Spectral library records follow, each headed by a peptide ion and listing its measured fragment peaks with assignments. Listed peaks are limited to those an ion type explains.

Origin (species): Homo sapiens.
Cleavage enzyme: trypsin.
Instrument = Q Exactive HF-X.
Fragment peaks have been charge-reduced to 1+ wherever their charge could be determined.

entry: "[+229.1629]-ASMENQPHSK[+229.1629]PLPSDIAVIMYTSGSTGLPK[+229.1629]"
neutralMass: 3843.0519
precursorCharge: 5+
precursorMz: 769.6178
mz: [2262.203, 473.331, 2361.272, 2078.081, 2191.166, 376.277, 230.171, 136.076, 1778.968, 1568.832, 2474.355, 110.072, 237.169, 643.437, 2163.171, 104.053, 2245.186, 2333.278, 1353.691, 890.428, 2234.203, 586.414, 2061.066, 101.071, 102.055, 1124.538, 648.323, 744.484, 491.284, 145.061]
I: [100, 74, 62, 45, 30, 21, 20, 18, 12, 10, 10, 8, 7, 7, 5, 4, 4, 4, 4, 3, 3, 3, 3, 2, 2, 2, 2, 2, 2, 2]
label: ["b17", "y2", "b18", "b15", "b16", "y1", "tag ion", "imm Y", "b12", "b10", "b19", "imm H", "y2++", "y4", "a16", "imm M", "b17-NH3", "a18", "y11-NH3", "b6", "a17", "y3", "b15-NH3", "imm Q", "imm E", "b8", "b4", "y5", "a3", "int(SG)"]
Probability correct: 0.98

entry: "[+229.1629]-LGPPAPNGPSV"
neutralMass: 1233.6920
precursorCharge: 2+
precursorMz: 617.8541
mz: [230.171, 665.420, 637.425, 400.277, 343.255, 302.172, 497.330, 315.260, 269.125, 566.388, 205.119, 876.516, 187.108, 242.114, 224.104, 359.193, 933.539, 570.290, 553.262, 594.382, 266.151, 323.172, 848.523, 477.247, 915.524]
I: [100, 87, 86, 62, 40, 33, 31, 24, 20, 16, 13, 13, 12, 12, 11, 9, 8, 7, 7, 6, 6, 6, 5, 4, 4]
label: ["tag ion", "b5", "a5", "b2", "b1", "y3", "b3", "a1", "int(PNG)", "a4", "y2", "b7", "y2-H2O", "int(GPS)", "int(GPS-H2O)", "y4", "b8", "y6", "y6-NH3", "b4", "int(PPA)", "int(GPPA)", "a7", "int(PPAPN)", "b8-H2O"]
Probability correct: 0.99

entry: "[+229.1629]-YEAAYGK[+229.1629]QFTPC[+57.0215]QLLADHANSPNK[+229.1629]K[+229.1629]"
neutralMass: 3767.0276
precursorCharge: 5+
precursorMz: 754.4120
mz: [1617.873, 1353.805, 1216.745, 1516.825, 230.171, 1145.708, 1539.870, 110.072, 2003.018, 1652.951, 1468.832, 1369.757, 944.634, 1241.697, 664.353, 136.076, 386.150, 1031.665, 120.081, 2116.097, 1589.880, 1488.831, 1599.857, 101.071, 258.092, 376.277, 1766.036, 2151.187, 1975.021, 522.277, 593.316, 324.131, 1341.760, 102.055, 230.096, 499.235, 253.094, 393.235, 827.417, 209.104, 937.990]
I: [100, 65, 57, 48, 45, 45, 44, 38, 37, 35, 32, 31, 27, 23, 22, 22, 21, 19, 15, 15, 15, 12, 12, 12, 11, 10, 9, 9, 9, 7, 7, 7, 7, 6, 5, 5, 5, 5, 5, 4, 3]
label: ["b10", "y8", "y7", "b9", "tag ion", "y6", "y10", "imm H", "b13", "y11", "y9", "b8", "y4", "b7", "b4", "imm Y", "int(PC[+57.0215]Q)", "y5", "imm F", "b14", "a10", "a9", "b10-H2O", "imm Q", "int(PC[+57.0215])", "y1", "y12", "y15", "a13", "b2", "b3", "int(ADH)", "a8", "imm E", "int(PC[+57.0215]-CO)", "int(PC[+57.0215]QL)", "int(DH)", "b1", "b5", "int(HA)", "b12++"]
Probability correct: 0.99

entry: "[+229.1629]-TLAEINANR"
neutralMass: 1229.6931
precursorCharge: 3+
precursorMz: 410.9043
mz: [515.340, 444.303, 474.243, 644.384, 175.119, 331.219, 230.171, 360.200, 158.093, 616.389, 102.055, 457.216, 587.328, 272.136, 416.309, 487.345, 186.088, 289.163, 303.224, 112.087, 343.173]
I: [100, 92, 88, 85, 66, 62, 57, 34, 28, 28, 24, 23, 21, 20, 16, 14, 13, 12, 10, 9, 5]
label: ["b3", "b2", "y4", "b4", "y1", "b1", "tag ion", "y3", "y1-NH3", "a4", "imm E", "y4-NH3", "y5", "y2-NH3", "a2", "a3", "int(NA)", "y2", "a1", "imm R-NH3", "y3-NH3"]
Probability correct: 0.99

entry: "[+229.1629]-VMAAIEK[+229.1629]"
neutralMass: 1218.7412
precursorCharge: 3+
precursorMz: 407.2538
mz: [531.318, 505.320, 376.277, 230.171, 602.355, 460.280, 329.240, 503.323, 487.309, 301.245, 574.360, 102.055, 618.405, 244.158, 432.286, 715.439, 104.053, 359.250]
I: [100, 80, 78, 75, 60, 59, 36, 18, 17, 14, 13, 9, 9, 6, 5, 3, 2, 2]
label: ["b3", "y2", "y1", "tag ion", "b4", "b2", "b1", "a3", "y2-H2O", "a1", "a4", "imm E", "y3", "y2-H2O++", "a2", "b5", "imm M", "y1-NH3"]
Probability correct: 0.99